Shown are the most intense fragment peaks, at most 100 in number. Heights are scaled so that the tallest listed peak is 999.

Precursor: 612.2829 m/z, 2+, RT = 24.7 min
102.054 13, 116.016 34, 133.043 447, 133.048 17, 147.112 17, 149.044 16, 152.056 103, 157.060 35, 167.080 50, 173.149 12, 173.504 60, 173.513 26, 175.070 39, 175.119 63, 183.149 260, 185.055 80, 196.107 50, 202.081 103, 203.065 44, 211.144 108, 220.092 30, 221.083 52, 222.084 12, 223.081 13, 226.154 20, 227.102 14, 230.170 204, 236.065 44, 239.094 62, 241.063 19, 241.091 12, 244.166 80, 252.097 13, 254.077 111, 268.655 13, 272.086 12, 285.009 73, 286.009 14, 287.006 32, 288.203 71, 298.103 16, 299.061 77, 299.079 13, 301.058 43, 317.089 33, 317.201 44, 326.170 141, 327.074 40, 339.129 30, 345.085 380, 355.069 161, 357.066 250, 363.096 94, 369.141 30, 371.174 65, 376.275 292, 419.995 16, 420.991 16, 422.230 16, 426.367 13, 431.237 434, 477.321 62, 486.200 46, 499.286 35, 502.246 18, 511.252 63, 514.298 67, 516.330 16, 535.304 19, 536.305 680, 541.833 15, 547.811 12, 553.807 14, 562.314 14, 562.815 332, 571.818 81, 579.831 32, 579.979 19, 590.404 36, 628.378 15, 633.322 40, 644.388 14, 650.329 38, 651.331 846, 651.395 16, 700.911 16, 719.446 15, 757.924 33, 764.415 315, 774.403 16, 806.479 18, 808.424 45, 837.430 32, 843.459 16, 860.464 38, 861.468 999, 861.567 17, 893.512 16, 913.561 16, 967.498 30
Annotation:
| m/z | ion |
|---|---|
| 861.47 | y5 |
| 651.33 | y3 |
| 536.31 | y2 |
| 133.04 | immonium C(cam) |
| 431.24 | y5++ |
| 345.09 | b3-H2O |
| 764.42 | y4 |
| 376.28 | y1 |
| 183.15 | internal PL-CO |
| 230.17 | intact tag |
| 326.17 | internal PLD |
| 211.14 | internal PL |
| 363.10 | b3 |
| 185.06 | b2-H2O |
| 371.17 | internal C[+57.0215]PL |
| 511.25 | y6++ |
| 486.20 | internal C[+57.0215]PLD |
| 203.07 | b2 |
| 633.32 | y3-H2O |
| 175.07 | a2 |
| 502.25 | y6-H2O++ |
| 422.23 | y5-H2O++ |
| 843.46 | y5-H2O |
Sequences that fit:
1. DSC[+57.0215]PLDC[+57.0215]K[+229.1629] (near certain, 99%)
Modified residues: carbamidomethylation on C3, carbamidomethylation on C7 and a TMT 6/10/11-plex tag on K8; Molecular formula: C46[13C]4H83N12[15N]O18S2; Monoisotopic mass: 1222.5525 Da; Mass error: -1.0 ppm; Explained intensity: 64%; Backbone bonds with an ion: 6 of 7; Protein: Serine/arginine-rich splicing factor 3 (SRSF3, P84103); Position in protein: 4-11; Protein's organism: Homo sapiens; Observed mass: 1222.551 Da; Order not shown by the fragments: D1-S2

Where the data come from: The sample derives from Homo sapiens. The sample: material: pituitary tumour tissue; clinical group: non-functioning pituitary tumour; extract: TiO2 phosphopeptide enrichment; tmt channels: non-invasive/non-recurrent (126), invasive (127, 129), recurrent (130); fraction: bRPLC fraction 4. Proteolysis was carried out with trypsin. Spectra from LTQ Orbitrap, fragmentation method HCD.